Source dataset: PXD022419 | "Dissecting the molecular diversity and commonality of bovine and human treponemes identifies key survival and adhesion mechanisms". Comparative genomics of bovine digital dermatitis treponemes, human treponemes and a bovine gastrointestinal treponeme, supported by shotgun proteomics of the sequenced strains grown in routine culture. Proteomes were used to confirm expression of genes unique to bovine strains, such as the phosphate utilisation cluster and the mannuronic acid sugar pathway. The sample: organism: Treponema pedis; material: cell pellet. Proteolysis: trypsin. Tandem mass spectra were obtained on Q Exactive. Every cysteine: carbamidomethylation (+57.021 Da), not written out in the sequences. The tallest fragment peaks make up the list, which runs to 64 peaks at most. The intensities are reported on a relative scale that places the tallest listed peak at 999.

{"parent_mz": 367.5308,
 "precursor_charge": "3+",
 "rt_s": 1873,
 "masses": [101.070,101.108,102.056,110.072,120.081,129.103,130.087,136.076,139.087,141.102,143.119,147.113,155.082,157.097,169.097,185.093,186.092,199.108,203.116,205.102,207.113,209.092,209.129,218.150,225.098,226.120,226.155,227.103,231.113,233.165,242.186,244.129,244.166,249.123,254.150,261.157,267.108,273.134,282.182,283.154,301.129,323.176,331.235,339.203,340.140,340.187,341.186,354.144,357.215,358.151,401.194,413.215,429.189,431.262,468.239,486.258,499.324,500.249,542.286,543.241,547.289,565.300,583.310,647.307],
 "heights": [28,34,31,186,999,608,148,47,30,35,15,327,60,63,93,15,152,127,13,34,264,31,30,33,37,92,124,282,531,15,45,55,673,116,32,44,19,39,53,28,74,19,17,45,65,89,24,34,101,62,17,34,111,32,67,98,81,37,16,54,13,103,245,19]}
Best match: SPGVIFSHEK
Estimated confidence: toss-up
Other candidates: HYGALQGLNK, long shot
Another sequence also explains some of the peaks.
Neutral mass: 1099.571 Da
Assigned peaks under the best match: 147.11 y1 +K; 413.22 y3 +HE; 207.11 y3 2+; 500.25 y4 +S; 647.31 y5 +F; 185.09 b2 +SP; 341.19 b4 +GV; 129.10 y1-H2O; 130.09 y1-NH3; 323.18 b4-H2O; 157.10 a2; 254.15 int(PGV); 354.14 int(SHE); 101.11 immonium K; 102.06 immonium E; 110.07 immonium H; 120.08 immonium F